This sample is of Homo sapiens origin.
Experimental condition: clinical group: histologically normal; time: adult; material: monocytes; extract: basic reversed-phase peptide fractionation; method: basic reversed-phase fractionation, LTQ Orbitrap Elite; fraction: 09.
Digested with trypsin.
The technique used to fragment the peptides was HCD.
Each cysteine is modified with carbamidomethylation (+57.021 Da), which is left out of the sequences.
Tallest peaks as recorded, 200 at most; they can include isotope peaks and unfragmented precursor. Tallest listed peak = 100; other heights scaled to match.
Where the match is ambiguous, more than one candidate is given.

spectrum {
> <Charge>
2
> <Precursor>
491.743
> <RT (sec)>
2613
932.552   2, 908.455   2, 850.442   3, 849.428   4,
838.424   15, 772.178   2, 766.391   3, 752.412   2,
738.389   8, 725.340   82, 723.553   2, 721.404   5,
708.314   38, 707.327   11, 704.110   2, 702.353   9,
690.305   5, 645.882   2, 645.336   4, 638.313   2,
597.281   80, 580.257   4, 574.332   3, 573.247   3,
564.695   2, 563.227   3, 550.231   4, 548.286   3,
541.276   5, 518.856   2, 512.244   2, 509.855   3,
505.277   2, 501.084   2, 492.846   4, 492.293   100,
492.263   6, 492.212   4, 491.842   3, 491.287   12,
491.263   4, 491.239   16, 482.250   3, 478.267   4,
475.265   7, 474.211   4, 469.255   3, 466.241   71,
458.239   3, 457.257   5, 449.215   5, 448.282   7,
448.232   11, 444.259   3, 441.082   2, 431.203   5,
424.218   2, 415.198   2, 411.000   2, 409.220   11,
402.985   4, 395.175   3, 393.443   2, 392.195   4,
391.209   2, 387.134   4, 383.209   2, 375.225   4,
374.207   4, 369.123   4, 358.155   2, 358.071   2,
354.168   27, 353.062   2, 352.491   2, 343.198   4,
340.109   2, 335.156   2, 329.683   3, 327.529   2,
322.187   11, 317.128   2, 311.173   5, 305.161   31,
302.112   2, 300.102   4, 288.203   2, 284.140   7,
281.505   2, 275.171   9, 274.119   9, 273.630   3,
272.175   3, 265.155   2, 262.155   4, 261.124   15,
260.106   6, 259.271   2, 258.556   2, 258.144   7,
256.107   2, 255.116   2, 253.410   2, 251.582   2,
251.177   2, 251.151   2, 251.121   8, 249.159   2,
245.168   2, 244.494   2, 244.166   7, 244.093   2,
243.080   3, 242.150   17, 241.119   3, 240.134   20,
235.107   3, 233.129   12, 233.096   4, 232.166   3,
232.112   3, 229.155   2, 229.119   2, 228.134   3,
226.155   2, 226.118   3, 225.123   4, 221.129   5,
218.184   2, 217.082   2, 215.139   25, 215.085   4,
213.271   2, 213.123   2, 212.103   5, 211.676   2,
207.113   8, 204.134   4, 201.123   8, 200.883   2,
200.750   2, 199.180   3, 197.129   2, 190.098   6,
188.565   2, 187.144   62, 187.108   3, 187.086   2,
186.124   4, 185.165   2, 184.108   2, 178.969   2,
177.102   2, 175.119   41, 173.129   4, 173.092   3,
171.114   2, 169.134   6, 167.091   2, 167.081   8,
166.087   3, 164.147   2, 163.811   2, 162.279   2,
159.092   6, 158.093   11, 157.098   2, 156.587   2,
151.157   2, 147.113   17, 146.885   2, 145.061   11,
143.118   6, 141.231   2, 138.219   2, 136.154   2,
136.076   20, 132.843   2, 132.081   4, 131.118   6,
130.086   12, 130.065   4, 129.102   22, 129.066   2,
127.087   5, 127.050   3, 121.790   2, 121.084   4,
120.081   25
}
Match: (carb)-TIQMGSFR
Posterior probability: 99%
Runners-up: none found
Modified residues: carbamylation on the N-terminus
Monoisotopic mass: 981.4702 Da
Neutral mass: 981.471 Da
Peak identities: imm(F) = 120.081, imm(F) 13C = 121.084, b_1 = 145.061, y_1-NH3 = 158.093, y_1 = 175.119, int. SF-CO = 207.113, int. QM-CO = 232.112, int. SF = 235.107, b_2-H2O = 240.134, int. IQ = 242.150, b_2 = 258.144, int. QM = 260.106, y_2-NH3 = 305.161, int. QMG = 317.128, y_2 = 322.187, y_6-H2O²⁺ = 354.168, y_3-H2O = 391.209, y_3-NH3 = 392.195, y_3 = 409.220, y_4-H2O = 448.232, y_4-NH3 = 449.215, y_4 = 466.241, y_5-NH3 = 580.257, y_5 = 597.281, y_6-H2O = 707.327, y_6-NH3 = 708.314, y_6 = 725.340, y_7 = 838.424